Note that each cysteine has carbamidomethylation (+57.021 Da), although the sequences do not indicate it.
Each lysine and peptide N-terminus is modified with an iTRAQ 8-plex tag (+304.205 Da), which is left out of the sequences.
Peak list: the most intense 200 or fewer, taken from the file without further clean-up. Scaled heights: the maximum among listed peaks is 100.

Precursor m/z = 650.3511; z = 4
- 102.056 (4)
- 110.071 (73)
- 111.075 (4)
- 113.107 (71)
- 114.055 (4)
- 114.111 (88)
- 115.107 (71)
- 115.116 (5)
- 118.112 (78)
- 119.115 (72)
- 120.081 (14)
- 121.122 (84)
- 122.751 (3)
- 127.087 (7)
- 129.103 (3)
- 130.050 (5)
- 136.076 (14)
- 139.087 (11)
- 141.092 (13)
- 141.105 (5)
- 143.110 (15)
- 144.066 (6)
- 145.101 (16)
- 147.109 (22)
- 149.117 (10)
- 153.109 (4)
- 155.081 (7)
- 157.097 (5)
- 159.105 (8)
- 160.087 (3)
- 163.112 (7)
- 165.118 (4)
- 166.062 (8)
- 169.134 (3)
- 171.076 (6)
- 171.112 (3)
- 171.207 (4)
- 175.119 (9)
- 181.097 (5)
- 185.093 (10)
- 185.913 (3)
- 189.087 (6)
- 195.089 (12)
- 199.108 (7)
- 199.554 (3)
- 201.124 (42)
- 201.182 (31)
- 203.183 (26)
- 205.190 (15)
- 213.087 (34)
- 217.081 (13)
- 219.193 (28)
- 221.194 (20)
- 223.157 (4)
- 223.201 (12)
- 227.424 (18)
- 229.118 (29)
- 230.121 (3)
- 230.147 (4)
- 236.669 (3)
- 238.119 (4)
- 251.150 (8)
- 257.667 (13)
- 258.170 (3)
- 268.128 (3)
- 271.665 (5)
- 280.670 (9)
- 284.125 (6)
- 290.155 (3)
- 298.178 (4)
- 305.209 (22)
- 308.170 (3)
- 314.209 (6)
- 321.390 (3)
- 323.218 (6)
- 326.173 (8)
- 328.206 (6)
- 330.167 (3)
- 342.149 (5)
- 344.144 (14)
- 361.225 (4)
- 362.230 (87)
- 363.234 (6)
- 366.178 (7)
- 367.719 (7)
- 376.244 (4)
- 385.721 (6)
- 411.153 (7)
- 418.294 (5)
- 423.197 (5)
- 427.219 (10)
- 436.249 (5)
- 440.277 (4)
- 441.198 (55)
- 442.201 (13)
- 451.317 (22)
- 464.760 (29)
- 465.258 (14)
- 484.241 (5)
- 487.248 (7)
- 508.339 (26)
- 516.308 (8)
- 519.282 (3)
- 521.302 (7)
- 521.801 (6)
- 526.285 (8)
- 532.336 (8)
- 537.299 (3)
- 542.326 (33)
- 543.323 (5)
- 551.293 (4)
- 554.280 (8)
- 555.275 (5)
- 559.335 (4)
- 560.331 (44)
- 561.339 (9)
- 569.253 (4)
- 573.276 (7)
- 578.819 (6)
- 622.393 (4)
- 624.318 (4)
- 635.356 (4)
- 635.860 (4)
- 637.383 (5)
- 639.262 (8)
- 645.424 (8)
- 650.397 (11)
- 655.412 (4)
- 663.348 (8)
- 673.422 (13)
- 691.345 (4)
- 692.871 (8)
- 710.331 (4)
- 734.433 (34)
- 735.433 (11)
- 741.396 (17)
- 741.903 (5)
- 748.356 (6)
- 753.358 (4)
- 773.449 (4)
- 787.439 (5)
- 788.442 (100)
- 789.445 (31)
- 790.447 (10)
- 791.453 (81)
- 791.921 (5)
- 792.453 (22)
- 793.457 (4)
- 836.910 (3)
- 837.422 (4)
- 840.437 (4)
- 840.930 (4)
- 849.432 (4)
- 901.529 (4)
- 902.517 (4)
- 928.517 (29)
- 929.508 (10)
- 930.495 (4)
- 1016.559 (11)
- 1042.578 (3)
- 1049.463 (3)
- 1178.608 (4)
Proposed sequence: GPTLDIDTPDIDIHGPEGK, 99%
Modified residues: only the fixed ones; Molecular formula: C100[13C]14H184N28[15N]2O38; Monoisotopic mass: 2597.3798 Da; Error: -1.7 ppm; Backbone bonds with an ion: 17 of 18; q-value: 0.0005; Precursor neutral mass: 2597.375 Da
Peak assignments: 451.317: y1, 508.339: y2, 637.383: y3, 734.433: y4, 367.719: y4^2, 791.453: y5, 928.517: y6, 464.760: y6^2, 521.302: y7^2, 578.819: y8^2, 635.356: y9^2, 692.871: y10^2, 741.396: y11^2, 791.921: y12^2, 849.432: y13^2, 362.230: b1, 560.331: b3, 673.422: b4, 788.442: b5, 901.529: b6, 1016.559: b7, 773.449: y5-18, 840.437: y13-18^2, 542.326: b3-18, 655.412: b4-18, 532.336: a3, 645.424: a4, 127.087: int. GP-28, 155.081: int. GP, 171.112: int. PT-28, 181.097: int. PT-18, 185.093: int. PD-28, 189.087: int. DT-28, 195.089: int. HG, 199.108: int. PT, 201.124: int. LD-28, 213.087: int. PD, 217.081: int. DT, 223.157: int. IH-28, 229.118: int. LD, 251.150: int. IH, 284.125: int. GPE, 308.170: int. IHG, 326.173: int. PDI, 330.167: int. TLD, 344.144: int. DID, 366.178: int. DIH, 423.197: int. DIHG, 427.219: int. PTLD, 441.198: int. PDID, 554.280: int. PDIDI, 102.056: imm E, 110.071: imm H, 113.107: tag reporter, 114.111: tag reporter, 115.107: tag reporter, 115.116: tag reporter, 118.112: tag reporter, 119.115: tag reporter, 121.122: tag reporter, 111.075: imm H isotope, 230.121: int. LD isotope, 363.234: b1 isotope, 442.201: int. PDID isotope, 465.258: y6^2 isotope, 521.801: y7^2 isotope, 561.339: b3 isotope, 635.860: y9^2 isotope, 735.433: y4 isotope, 741.903: y11^2 isotope, 789.445: b5 isotope, 790.447: b5 2nd isotope, 792.453: y5 isotope, 793.457: y5 2nd isotope

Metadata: The sample was prepared from Capra hircus. Sample details: strain: Anhui white goat; material: ovary; itraq mix: prepubertal and pubertal ovaries. Protein cleavage by trypsin. The instrument in this experiment was Q Exactive HF.